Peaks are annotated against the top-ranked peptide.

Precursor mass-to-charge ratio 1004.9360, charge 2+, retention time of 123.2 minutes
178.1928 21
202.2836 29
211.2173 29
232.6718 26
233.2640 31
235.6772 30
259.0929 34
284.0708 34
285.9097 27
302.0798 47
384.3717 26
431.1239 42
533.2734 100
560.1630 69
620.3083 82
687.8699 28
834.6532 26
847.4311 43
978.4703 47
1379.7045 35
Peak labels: 533.2734 (y(5)) | 620.3083 (y(6)) | 847.4311 (y(8)) | 978.4703 (y(9)) | 302.0798 (b(3)) | 431.1239 (b(4)) | 560.1630 (b(5)) | 284.0708 (b(3)-H2O) | 259.0929 (internal-EE)
Peptide call: C[Pyro-carbamidomethyl]SAEEATEGLMNLSPSAMK [40%]
Neutral mass: 2007.857 Da

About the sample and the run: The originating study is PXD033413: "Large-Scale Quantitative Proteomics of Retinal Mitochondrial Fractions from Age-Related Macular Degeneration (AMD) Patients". Sample species: Homo sapiens. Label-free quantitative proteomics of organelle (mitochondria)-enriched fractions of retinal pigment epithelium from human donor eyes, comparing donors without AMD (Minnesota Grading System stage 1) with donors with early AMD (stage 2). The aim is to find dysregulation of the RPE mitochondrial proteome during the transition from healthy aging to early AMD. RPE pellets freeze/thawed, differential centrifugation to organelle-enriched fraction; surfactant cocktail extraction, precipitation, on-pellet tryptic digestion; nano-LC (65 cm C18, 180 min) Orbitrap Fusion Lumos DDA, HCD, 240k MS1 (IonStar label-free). Sample details: material: retinal pigment epithelium, organelle-enriched fraction; clinical group: no AMD (Minnesota Grading System stage 1). Digestion protease: trypsin. The experiment used Orbitrap Fusion Lumos as its mass spectrometer.